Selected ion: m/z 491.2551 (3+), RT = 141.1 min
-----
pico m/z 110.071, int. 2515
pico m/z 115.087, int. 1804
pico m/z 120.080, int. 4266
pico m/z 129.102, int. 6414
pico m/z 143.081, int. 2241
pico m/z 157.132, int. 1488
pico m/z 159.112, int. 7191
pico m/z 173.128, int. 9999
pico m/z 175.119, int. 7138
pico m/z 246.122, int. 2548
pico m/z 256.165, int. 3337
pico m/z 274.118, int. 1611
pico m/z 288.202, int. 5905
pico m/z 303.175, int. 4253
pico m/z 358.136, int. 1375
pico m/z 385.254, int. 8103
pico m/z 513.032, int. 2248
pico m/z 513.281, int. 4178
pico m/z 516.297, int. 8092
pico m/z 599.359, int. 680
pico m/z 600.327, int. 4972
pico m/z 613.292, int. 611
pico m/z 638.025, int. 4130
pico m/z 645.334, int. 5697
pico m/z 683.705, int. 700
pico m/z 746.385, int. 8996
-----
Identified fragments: a2 115.087 | b2 143.081 | y1 175.119 | b3 256.165 | y2 288.202 | int AGND 358.136 | y3 385.254 | y4 516.297 | b7 613.292 | y5 645.334 | y6 746.385
Assignment: AALAGNDLTEMPIR, probability 99%
Modifications: none; Molecular formula: C62H106N18O21S; Calculated mass: 1470.7501 Da; Share of listed intensity explained: 48%; Cleavages seen: 9 of 13; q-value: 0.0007; Protein match: 6-phosphogluconolactonase (pgl, Q9EV79); Species: Pseudomonas putida; Observed mass: 1470.743 Da

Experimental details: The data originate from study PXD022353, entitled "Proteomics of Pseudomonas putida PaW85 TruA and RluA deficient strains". The sample was sourced from Pseudomonas putida KT2440. Conditions of this sample: strain: PaW85 (KT2440 isogenic); material: whole cells; genotype: wild type; medium: M9 glucose + casamino acids; time: mid-log phase. Proteolysis: trypsin. Instrument for these spectra: LTQ Orbitrap XL.